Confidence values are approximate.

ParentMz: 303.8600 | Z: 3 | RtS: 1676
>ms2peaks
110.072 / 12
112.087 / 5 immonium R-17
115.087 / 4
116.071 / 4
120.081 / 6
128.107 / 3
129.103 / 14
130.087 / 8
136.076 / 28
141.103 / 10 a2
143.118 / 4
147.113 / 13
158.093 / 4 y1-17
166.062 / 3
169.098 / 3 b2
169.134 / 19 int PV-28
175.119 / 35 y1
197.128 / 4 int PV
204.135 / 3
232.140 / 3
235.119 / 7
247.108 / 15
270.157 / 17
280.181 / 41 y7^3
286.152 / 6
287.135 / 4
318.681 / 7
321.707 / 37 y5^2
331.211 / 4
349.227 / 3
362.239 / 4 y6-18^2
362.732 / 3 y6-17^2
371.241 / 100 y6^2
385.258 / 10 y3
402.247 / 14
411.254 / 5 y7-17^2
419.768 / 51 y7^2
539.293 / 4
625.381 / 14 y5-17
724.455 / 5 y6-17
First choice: APVTRPIR (confidence 0.99)
Formula: C40H72N14O10 | Explained intensity: 65% | Backbone bonds with an ion: 5 of 7 | Measured neutral mass: 908.558 Da | Order not fixed by the main ion series: T4-R5, P6-I7

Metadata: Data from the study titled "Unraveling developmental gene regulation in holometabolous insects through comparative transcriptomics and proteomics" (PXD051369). Organism of origin: Bombyx mori. Proteolytic enzyme: trypsin. Instrument used: Orbitrap Exploris 480. Fragmentation used: HCD.